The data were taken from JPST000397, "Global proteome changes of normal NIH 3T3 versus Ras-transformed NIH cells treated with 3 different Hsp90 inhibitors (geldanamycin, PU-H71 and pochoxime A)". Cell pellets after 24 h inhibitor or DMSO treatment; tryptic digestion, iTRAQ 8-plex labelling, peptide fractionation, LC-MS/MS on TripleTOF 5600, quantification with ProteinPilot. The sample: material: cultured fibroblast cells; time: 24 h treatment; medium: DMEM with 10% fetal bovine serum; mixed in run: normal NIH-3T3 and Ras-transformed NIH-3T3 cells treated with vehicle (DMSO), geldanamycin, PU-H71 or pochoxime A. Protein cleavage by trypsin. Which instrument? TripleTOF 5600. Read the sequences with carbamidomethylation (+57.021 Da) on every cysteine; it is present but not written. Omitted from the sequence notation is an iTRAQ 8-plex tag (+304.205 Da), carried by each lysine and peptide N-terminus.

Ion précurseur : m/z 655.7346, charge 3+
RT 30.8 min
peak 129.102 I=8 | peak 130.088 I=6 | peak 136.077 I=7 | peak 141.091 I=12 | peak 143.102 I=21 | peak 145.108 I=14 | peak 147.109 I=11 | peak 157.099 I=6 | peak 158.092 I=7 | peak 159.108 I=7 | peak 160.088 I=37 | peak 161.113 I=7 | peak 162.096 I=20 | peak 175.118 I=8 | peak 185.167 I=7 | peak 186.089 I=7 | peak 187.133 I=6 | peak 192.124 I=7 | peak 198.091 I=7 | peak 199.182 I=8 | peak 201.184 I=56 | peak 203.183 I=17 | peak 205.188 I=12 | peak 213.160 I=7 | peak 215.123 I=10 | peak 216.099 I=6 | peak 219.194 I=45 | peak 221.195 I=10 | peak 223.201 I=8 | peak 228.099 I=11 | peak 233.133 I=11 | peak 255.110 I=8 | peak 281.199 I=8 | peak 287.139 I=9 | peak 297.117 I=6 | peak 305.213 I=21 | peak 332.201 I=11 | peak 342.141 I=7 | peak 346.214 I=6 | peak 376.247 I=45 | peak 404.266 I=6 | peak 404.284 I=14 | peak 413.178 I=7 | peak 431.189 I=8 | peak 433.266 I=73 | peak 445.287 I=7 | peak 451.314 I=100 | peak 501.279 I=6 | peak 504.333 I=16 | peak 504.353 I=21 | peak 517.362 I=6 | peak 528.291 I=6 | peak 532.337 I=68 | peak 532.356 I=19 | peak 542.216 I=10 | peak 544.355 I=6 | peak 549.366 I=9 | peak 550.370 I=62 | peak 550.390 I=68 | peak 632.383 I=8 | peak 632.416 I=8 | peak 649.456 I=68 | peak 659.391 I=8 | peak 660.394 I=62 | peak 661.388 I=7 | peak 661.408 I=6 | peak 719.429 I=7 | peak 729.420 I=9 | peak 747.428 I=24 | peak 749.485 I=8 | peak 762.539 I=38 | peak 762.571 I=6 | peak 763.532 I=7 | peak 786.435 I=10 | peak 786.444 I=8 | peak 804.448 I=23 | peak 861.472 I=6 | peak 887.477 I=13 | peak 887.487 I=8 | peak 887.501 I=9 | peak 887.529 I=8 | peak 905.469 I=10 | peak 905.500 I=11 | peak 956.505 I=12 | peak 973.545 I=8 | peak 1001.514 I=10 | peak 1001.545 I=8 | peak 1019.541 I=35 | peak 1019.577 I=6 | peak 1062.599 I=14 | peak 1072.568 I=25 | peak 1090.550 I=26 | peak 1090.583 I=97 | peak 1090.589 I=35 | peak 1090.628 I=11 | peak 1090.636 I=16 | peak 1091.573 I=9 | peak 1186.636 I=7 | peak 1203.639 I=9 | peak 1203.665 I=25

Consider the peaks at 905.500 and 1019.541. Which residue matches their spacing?
Peak-to-peak difference 114.041; matches asparagine (N), residue mass 114.043.

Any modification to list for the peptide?
None to report.

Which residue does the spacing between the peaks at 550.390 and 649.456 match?
Subtraction gives 99.066, which matches the residue mass of valine (V) (99.068).

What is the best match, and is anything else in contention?
AGVQSGTNALLVVK
How sure: 99%

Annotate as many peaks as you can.
129.102 is GV-CO internal, 157.099 is GV internal, 213.160 is LV internal, 216.099 is QS internal, 305.213 is intact tag, 376.247 is b(1), 433.266 is b(2), 451.314 is y(1), 504.353 is a(3), 532.337 is b(3), 550.390 is y(2), 632.416 is y(3)-NH3, 649.456 is y(3), 660.394 is b(4), 719.429 is a(5), 729.420 is b(5)-H2O, 747.428 is b(5), 762.539 is y(4), 786.444 is b(6)-H2O, 804.448 is b(6), 887.487 is b(7)-H2O, 905.500 is b(7), 1001.545 is b(8)-H2O, 1019.541 is b(8), 1072.568 is b(9)-H2O, 1090.583 is b(9), 1186.636 is b(10)-NH3, 1203.665 is b(10)

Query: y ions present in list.
y1, y2, y3 and y4.

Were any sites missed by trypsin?
Zero.